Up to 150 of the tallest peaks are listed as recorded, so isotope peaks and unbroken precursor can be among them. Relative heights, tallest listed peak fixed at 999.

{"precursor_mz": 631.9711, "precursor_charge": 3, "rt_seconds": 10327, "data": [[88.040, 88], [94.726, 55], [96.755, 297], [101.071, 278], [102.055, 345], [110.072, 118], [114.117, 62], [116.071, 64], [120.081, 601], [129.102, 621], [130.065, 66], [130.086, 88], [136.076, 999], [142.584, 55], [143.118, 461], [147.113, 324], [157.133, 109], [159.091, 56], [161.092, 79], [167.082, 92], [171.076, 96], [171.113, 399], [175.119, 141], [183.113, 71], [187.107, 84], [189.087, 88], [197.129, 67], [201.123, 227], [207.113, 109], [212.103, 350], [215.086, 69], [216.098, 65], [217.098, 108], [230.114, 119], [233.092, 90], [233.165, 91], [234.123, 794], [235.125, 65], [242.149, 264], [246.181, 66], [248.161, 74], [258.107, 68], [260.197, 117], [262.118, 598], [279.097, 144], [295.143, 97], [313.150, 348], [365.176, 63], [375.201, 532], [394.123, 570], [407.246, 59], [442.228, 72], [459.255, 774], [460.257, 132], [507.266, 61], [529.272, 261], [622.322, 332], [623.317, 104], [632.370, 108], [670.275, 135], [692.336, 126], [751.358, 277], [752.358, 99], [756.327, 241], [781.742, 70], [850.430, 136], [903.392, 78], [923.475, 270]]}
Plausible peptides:
1) NFIPNTQNDVEYPNTK	0.99
Elemental formula: C83H124N22O29 | Calculated mass: 1892.8905 Da | Precursor mass error: +0.5 ppm | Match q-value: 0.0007 | Observed mass: 1892.891 Da | Order taken from the database: N1-F2, P4-D9, P13-N14
Peak assignments: 147.113 (y1 +K), 248.161 (y2 +T), 459.255 (y4 +PN), 622.322 (y5 +Y), 751.358 (y6 +E), 850.430 (y7 +V), 262.118 (b2 +NF), 375.201 (b3 +I), 129.102 (y1-H2O), 130.086 (y1-NH3), 116.071 (y2-NH3++), 442.228 (y4-NH3), 234.123 (a2), 212.103 (internal PN), 216.098 (internal NT), 230.114 (internal TQ), 295.143 (internal PNT-H2O), 313.150 (internal PNT), 670.275 (internal PNTQND), 88.040 (Imm-D), 101.071 (Imm-Q), 102.055 (Imm-E), 120.081 (Imm-F), 136.076 (Imm-Y), 235.125 (a2 13C), 460.257 (y4 13C), 752.358 (y6 13C)

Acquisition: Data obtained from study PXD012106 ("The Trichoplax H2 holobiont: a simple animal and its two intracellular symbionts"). Sample: Trichoplax sp. H2. Metaproteomics of whole Trichoplax H2 animals hosting two intracellular bacterial symbionts. Pooled samples of 10 or 30 individuals were analysed to characterise symbiont physiology. No experimental contrast between conditions is designed. Sample conditions: material: whole animals. The protein sample was treated with trypsin for digestion. Peptides were fragmented with HCD and the spectra were recorded on Q Exactive.